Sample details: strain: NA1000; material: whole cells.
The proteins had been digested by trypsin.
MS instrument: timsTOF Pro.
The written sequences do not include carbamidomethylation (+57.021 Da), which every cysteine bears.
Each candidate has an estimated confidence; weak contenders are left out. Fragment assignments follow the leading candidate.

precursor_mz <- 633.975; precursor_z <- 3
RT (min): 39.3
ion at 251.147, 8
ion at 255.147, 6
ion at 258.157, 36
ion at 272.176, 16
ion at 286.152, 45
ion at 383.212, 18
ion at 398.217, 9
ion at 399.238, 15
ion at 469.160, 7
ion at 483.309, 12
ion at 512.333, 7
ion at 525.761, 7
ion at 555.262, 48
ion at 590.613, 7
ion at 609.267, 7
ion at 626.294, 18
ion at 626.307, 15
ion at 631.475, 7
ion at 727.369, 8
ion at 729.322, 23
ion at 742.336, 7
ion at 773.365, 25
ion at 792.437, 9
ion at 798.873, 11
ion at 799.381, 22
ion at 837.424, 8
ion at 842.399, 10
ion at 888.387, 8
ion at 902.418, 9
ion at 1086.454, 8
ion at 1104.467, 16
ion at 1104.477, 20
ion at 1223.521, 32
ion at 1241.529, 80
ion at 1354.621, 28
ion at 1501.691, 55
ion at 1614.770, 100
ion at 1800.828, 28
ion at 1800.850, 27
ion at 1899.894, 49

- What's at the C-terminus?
  Arginine, symbol R.

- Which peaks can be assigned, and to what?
  383.212 -> y3 +HAR | 555.262 -> y5 +GD | 626.294 -> y6 +A | 773.365 -> y7 +F | 888.387 -> y8 +D | 1104.467 -> y10 +TD | 1241.529 -> y11 +H | 1354.621 -> y12 +L | 1501.691 -> y13 +F | 1614.770 -> y14 +L | 1800.850 -> y15 +W | 286.152 -> b2 +VW | 399.238 -> b3 +L | 609.267 -> y6-17 | 1086.454 -> y10-18 | 1223.521 -> y11-18 | 742.336 -> y13-18^2+ | 798.873 -> y14-18^2+ | 799.381 -> y14-17^2+ | 258.157 -> a2 | 398.217 -> int FLH

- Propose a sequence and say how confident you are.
  1. VWLFLHTDDFAGDHAR	99%

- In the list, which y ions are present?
  y3, y5, y6, y7, y8, y10, y11, y12, y13, y14 and y15.

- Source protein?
  Glyoxalase family protein (CCNA_02101, A0A0H3C868), residues 75 to 90.

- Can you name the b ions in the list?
  b2 and b3.